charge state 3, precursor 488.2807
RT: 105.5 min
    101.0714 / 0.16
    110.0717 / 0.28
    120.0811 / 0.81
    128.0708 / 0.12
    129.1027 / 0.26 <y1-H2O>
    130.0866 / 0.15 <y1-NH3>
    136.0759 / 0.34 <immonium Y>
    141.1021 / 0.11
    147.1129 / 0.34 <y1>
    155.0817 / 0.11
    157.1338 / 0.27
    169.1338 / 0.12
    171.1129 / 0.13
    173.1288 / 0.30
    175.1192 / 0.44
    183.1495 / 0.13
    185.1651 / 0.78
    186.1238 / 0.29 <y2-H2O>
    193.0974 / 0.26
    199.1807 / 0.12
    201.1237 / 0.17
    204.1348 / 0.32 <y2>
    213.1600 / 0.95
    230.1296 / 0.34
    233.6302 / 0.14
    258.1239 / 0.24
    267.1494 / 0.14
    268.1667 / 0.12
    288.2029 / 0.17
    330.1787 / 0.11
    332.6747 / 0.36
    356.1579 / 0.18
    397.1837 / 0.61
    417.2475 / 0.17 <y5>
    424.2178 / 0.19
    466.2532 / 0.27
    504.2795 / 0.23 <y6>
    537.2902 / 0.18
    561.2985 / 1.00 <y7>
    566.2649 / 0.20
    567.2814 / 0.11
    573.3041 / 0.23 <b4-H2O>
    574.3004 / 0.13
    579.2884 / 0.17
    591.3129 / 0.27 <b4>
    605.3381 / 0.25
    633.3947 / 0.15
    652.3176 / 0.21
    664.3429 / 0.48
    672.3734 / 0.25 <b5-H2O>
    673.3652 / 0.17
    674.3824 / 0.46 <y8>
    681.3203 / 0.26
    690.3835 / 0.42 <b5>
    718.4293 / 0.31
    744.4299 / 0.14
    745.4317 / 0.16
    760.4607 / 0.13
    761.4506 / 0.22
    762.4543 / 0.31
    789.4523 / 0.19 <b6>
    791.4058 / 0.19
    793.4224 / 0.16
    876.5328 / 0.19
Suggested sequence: (+57.02)-EYKLVVLGSGGVGK - 30% / EYK(+57.02)IVVLGSGGVGK - 25% / (+57.02)-EYKLVVIGSGGVGK - 10% / something else - 35%

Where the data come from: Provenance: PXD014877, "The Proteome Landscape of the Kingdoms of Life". The sample: organism: Gallus gallus; fraction: high-pH fraction 7. The protease used was trypsin. Acquired on Q Exactive with HCD.